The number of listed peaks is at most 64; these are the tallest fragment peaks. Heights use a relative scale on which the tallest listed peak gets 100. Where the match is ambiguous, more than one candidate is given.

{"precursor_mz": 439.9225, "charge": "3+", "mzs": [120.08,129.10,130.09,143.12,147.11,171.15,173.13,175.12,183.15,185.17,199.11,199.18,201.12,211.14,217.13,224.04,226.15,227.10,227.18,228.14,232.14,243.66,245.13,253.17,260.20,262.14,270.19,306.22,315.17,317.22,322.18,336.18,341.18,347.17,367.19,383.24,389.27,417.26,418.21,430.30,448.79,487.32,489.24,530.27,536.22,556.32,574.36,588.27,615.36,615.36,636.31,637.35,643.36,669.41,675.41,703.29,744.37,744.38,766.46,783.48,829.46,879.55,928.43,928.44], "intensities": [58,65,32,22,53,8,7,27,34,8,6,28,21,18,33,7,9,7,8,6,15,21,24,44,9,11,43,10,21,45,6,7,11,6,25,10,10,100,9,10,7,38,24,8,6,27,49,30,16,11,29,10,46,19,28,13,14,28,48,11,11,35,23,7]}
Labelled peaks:
y1: 147.11
y2: 260.20
y3: 317.22
y4: 430.30
y5: 487.32
y6: 574.36
y7: 675.41
b2: 270.19
b3: 417.26
b5: 643.36
b5(2+): 322.18
y1-18: 129.10
y1-17: 130.09
b2-17: 253.17
a3: 389.27
a5: 615.36
int. GIG: 228.14
int. SGIG: 315.17
int. RFPE: 530.27
Imm-F: 120.08
Putative peptide: IRFPETSGIGIK (99%)
Mods: none | Formula: C60H100N16O17 | Theoretical neutral mass: 1316.7452 Da | Mass error: +0.3 ppm | Share of listed intensity explained: 48% | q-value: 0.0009 | Protein: Isocitrate dehydrogenase [NADP] (icd, P39126) | Position in protein: 179-190

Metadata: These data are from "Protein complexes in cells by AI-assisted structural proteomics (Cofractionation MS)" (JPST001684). Sample: Bacillus subtilis subsp. subtilis str. 168. The sample: strain: 168. The proteins underwent trypsin digestion. The spectra were recorded on Q Exactive.